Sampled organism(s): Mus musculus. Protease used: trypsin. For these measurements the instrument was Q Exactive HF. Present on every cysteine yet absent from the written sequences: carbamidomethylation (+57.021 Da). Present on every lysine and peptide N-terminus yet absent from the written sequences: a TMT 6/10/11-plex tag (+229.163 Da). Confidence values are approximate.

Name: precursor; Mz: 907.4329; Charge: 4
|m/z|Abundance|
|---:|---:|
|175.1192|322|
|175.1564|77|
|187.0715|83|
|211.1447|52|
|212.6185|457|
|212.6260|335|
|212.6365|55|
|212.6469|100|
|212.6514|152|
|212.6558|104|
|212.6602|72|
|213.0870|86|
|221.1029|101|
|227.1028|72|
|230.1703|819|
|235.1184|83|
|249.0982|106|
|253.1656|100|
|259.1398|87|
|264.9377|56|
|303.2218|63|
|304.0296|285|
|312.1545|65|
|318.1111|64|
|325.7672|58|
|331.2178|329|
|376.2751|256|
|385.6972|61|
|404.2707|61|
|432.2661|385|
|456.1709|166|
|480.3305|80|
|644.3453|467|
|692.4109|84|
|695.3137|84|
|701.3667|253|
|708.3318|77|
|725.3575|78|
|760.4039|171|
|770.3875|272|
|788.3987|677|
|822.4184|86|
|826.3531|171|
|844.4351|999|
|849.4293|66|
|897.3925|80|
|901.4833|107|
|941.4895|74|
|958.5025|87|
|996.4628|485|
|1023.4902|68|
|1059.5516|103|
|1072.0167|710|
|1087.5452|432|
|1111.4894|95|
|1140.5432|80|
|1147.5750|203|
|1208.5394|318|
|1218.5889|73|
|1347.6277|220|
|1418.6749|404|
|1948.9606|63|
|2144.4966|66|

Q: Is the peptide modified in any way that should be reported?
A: Nope.

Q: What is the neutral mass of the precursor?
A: The calculation (m/z − 1.00728) × 4 returns 3625.702 Da.

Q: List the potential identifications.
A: TTPDGSIGEMEHPENDLRPLPDVAMTGTCTR (99%)

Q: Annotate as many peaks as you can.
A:
y1	175.12
GE internal	187.07
PL internal	211.14
PD internal	213.09
PE internal	227.10
tag ion	230.17
HP internal	235.12
y2-17	259.14
a1	303.22
PDV internal	312.15
GEM internal	318.11
b1	331.22
a2	404.27
b2	432.27
PEND internal	456.17
LRPL internal	480.33
b4	644.35
y6	695.31
b5	701.37
PENDLR internal	725.36
a6	760.40
b6-18	770.39
b6	788.40
y7	826.35
y15^2	844.44
y8	897.39
b7	901.48
b8	958.50
y9	996.46
y18^2	1023.49
a9	1059.55
y19^2	1072.02
b9	1087.55
y10	1111.49
y20^2	1140.54
y11	1208.54
b10	1218.59
b11	1347.63
y13	1418.67

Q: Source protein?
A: Protocadherin 1 (Pcdh1, F7BJK1), residues 931 to 961.